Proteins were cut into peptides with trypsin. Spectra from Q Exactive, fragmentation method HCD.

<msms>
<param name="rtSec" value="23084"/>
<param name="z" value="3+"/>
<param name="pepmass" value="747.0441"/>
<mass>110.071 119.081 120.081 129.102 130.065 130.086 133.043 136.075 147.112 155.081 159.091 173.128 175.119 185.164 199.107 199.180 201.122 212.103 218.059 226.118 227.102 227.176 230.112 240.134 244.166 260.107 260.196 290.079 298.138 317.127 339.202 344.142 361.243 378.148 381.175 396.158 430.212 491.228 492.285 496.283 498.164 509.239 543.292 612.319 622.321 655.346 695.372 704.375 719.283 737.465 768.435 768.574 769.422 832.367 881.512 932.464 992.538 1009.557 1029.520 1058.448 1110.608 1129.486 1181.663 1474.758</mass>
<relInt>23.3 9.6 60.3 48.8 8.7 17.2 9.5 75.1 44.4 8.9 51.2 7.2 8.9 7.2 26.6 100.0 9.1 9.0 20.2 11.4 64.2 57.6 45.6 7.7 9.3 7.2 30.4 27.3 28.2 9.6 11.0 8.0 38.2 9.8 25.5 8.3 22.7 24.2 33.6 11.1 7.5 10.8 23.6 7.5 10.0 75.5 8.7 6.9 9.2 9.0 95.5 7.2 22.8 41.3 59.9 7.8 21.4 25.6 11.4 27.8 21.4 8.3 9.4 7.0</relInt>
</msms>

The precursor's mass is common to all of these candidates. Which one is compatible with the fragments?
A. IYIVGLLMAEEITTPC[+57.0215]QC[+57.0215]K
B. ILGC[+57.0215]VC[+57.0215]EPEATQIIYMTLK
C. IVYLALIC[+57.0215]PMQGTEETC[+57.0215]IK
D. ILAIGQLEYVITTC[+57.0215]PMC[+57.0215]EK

(B)
Series b and y, matched ions: 1 for A, 16 for B, 3 for C and 2 for D.

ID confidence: firm, 99%
Fragment assignments: 129.102 [y1-H2O], 130.086 [y1-NH3], 133.043 [Imm-C(cam)], 136.075 [Imm-Y], 147.112 [y1], 199.107 [int. EP-CO], 199.180 [a2], 212.103 [int. TQ-H2O], 218.059 [int. GC[+57.0215]], 227.102 [int. EP], 227.176 [b2], 230.112 [int. TQ], 260.107 [int. C[+57.0215]V], 260.196 [y2], 290.079 [int. C[+57.0215]E], 298.138 [int. PEA], 317.127 [int. GC[+57.0215]V], 361.243 [y3], 378.148 [int. YMT-H2O], 396.158 [int. YMT], 430.212 [int. LGC[+57.0215]V], 492.285 [y4], 496.283 [y8-H2O^2], 509.239 [int. IYMT], 543.292 [b5], 655.346 [y5], 695.372 [y12-H2O^2], 704.375 [y12^2], 768.435 [y6], 832.367 [b7], 881.512 [y7], 992.538 [y8-NH3], 1009.557 [y8], 1058.448 [b9], 1110.608 [y9], 1129.486 [b10], 1181.663 [y10]